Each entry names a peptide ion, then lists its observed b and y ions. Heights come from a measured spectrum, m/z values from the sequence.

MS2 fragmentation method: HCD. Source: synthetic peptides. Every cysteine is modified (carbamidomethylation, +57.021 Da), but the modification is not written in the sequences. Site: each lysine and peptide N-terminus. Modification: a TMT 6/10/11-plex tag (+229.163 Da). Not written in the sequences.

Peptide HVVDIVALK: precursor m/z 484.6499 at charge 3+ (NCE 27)
(233.652 1) b2++
(245.184 4) y2++
(280.702 2) y3++
(283.187 3) b3++
(330.236 3) y4++
(340.700 84) b4++
(367.229 5) b1
(376.276 63) y1
(397.242 73) b5++
(446.776 31) b6++
(466.298 8) b2
(482.295 11) b7++
(489.360 67) y2
(560.397 100) y3
(565.366 8) b3
(659.465 21) y4
(680.393 54) b4
(772.549 1) y5
(793.477 37) b5
(887.576 3) y6
(892.545 6) b6
(963.582 4) b7

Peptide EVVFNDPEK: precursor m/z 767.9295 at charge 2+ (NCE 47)
(359.213 100) b1
(376.276 27) y1
(458.281 43) b2
(505.318 5) y2
(557.350 15) b3
(602.371 25) y3
(704.418 3) b4
(818.461 2) b5
(933.488 3) b6

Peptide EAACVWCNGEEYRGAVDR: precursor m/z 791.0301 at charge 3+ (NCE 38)
(175.119 100) y1
(290.146 8) y2
(337.191 3) y6++
(359.213 28) b1
(389.214 4) y3
(418.722 18) y7++
(430.250 22) b2
(460.251 5) y4
(483.244 6) y8++
(501.287 32) b3
(517.273 24) y5
(576.276 5) y10++
(661.318 55) b4
(760.386 50) b5
(806.352 9) y13++
(927.909 5) b13++
(946.465 10) b6
(1006.939 15) y17++
(1098.986 18) b17++

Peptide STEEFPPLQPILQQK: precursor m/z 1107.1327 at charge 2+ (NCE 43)
(317.202 28) b1
(376.276 40) y1
(418.250 25) b2
(504.334 28) y2
(547.292 63) b3
(632.393 18) y3
(647.408 5) y9++
(676.335 100) b4
(745.477 18) y4
(823.404 37) b5
(858.561 2) y5
(920.456 5) b6
(955.614 17) y6
(1083.672 1) y7
(1130.593 3) b8

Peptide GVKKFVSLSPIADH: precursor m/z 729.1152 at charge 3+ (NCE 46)
(156.077 100) y1
(271.104 24) y2
(287.192 5) b1
(342.141 10) y3
(386.260 5) b2
(550.892 5) b4++
(552.278 1) y5
(624.426 11) b5++
(673.960 10) b6++
(717.476 15) b7++
(743.518 5) b3
(774.018 2) b8++
(817.534 3) b9++
(1247.844 1) b5

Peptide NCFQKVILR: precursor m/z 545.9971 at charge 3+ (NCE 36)
(175.119 100) y1
(288.203 8) y2
(344.213 12) b1
(401.287 9) y3
(429.310 2) y5++
(493.340 4) y6++
(500.355 9) y4
(504.244 23) b2
(566.874 8) y7++
(568.818 87) b5++
(618.352 99) b6++
(646.889 20) y8++
(651.312 8) b3
(674.894 86) b7++
(731.436 65) b8++
(779.371 7) b4
(857.613 4) y5
(985.672 3) y6
(1132.740 2) y7

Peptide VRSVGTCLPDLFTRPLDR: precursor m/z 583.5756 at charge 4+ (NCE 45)
(175.119 100) y1
(243.174 14) b2++
(250.645 3) y4++
(286.690 6) b3++
(290.146 5) y2
(328.696 2) y5++
(329.239 10) b1
(336.224 2) b4++
(364.734 5) b5++
(379.219 3) y6++
(403.230 4) y3
(415.258 11) b6++
(452.754 4) y7++
(485.340 3) b2
(495.274 55) b7++
(500.283 54) y4
(509.296 55) y8++
(551.816 18) b8++
(566.809 6) y9++
(572.372 2) b3
(600.342 3) b9++
(615.336 19) y10++
(657.856 50) b10++
(671.878 3) y11++
(714.398 4) b11++
(719.728 1) b17+++
(728.462 4) b5
(751.893 2) y12++
(829.509 5) b6
(830.927 3) y14++
(916.506 1) b14++
(923.978 1) y16++
(989.540 6) b7
(1102.624 4) b8
(1314.704 4) b10

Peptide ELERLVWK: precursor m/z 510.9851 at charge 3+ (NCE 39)
(281.681 4) y2++
(331.215 7) y3++
(359.213 23) b1
(376.276 54) y1
(379.224 50) b4++
(435.766 8) b5++
(465.808 31) y5++
(472.297 28) b2
(485.300 12) b6++
(530.329 4) y6++
(562.355 100) y2
(578.340 9) b7++
(586.871 29) y7++
(601.339 27) b3
(661.423 29) y3
(757.441 1) b4
(774.508 16) y4
(969.593 2) b6

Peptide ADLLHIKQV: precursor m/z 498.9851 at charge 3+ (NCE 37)
(301.207 3) b1
(390.234 42) b5++
(416.234 43) b2
(427.276 12) y5++
(446.776 5) b6++
(529.318 56) b3
(540.361 1) y7++
(603.403 50) y3
(625.405 3) b7++
(642.402 100) b4
(716.487 26) y4
(779.461 9) b5
(853.546 6) y5
(892.545 1) b6

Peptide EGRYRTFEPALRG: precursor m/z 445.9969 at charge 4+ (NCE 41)
(232.140 9) y2
(257.161 16) y5++
(286.671 15) b3++
(297.838 8) b5+++
(331.521 5) b6+++
(345.224 26) y3
(359.213 18) b1
(368.203 4) b4++
(380.543 5) b7+++
(403.884 1) y10+++
(416.262 57) y4
(423.558 23) b8+++
(446.254 26) b5++
(455.918 31) y11+++
(474.925 12) y12+++
(479.588 9) b10+++
(496.777 2) b6++
(513.314 100) y5
(517.282 3) b11+++
(523.791 1) y9++
(570.312 2) b7++
(605.322 5) y10++
(634.833 4) b8++
(642.357 4) y6
(683.359 3) b9++
(718.878 3) b10++
(789.425 3) y7
(890.473 2) y8

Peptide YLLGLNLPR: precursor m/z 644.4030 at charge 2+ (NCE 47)
(175.119 31) y1
(272.172 46) y2
(385.256 9) y3
(393.234 76) b1
(499.299 5) y4
(506.318 58) b2
(612.383 4) y5
(619.402 36) b3
(669.404 12) y6
(676.423 100) b4
(782.488 14) y7
(789.507 30) b5
(895.572 16) y8
(903.550 27) b6
(1016.634 2) b7

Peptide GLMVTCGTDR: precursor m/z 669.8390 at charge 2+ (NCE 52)
(175.119 92) y1
(287.192 79) b1
(290.146 7) y2
(391.194 2) y3
(400.276 100) b2
(448.215 6) y4
(531.316 79) b3
(608.246 3) y5
(630.385 14) b4
(709.293 2) y6
(731.432 2) b5

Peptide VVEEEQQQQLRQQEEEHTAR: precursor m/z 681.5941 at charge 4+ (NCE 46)
(175.119 47) y1
(242.635 6) y4++
(246.156 13) y2
(329.239 95) b1
(347.204 25) y3
(428.307 86) b2
(484.263 32) y4
(557.350 100) b3
(613.305 15) y5
(642.308 5) y10++
(686.392 75) b4
(698.850 8) y11++
(742.348 12) y6
(762.879 6) y12++
(815.435 31) b5
(826.909 8) y13++
(871.390 7) y7
(890.938 4) y14++
(943.493 5) b6
(999.449 4) y8
(1127.508 5) y9